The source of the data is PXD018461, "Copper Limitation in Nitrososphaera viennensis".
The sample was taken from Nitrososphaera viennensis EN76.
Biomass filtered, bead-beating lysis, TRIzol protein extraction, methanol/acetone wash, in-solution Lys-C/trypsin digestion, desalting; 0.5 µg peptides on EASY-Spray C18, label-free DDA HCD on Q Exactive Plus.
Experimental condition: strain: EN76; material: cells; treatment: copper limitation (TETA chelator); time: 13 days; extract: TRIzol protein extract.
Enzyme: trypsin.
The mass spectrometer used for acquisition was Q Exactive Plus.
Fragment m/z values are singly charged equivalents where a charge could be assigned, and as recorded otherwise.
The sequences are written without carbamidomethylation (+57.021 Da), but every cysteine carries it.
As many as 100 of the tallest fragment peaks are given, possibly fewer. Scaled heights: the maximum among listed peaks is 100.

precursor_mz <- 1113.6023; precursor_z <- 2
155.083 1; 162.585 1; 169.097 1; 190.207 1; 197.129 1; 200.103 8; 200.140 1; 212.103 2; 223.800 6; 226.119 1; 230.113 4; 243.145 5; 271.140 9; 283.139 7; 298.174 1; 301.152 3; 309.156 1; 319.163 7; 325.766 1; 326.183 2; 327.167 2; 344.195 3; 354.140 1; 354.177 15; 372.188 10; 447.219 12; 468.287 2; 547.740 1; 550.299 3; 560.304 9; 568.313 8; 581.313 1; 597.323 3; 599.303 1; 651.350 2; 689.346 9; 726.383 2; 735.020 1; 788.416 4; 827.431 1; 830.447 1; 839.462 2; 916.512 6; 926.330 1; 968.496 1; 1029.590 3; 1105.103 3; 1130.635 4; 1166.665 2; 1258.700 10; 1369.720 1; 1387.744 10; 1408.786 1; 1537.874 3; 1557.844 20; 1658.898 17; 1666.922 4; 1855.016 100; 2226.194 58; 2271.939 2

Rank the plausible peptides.
1. AAGATPVTGLEQTLKVEIGAGDK (99%)

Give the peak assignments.
PV internal	197.129
b3	200.103
QT-H2O internal	212.103
QT internal	230.113
a4	243.145
b4	271.140
TPV internal	298.174
y3-H2O	301.152
y3	319.163
GATP internal	327.167
a5	344.195
b5-H2O	354.177
b5	372.188
y5	447.219
b7-H2O	550.299
y6	560.304
b7	568.313
PVTGLE internal	597.323
b8-H2O	651.350
y7	689.346
b9	726.383
y8	788.416
b10	839.462
y9	916.512
b11	968.496
y10	1029.590
precursor-NH3++	1105.103
y11	1130.635
y12	1258.700
y13-H2O	1369.720
y13	1387.744
b16	1537.874
y15	1557.844
y16	1658.898
b17	1666.922
y18	1855.016
precursor	2226.194

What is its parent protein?
Uncharacterized protein (NVIE_1457, A0A060HQ44), residues 75 to 97.

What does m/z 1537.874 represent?
Assignment for m/z 1537.874: b16, i.e. the first 16 residues (AAGATPVTGLEQTLKV), charge 1+.

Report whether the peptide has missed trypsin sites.
1 (after K15).

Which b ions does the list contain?
b3, b4, b5, b7, b9, b10, b11, b16 and b17.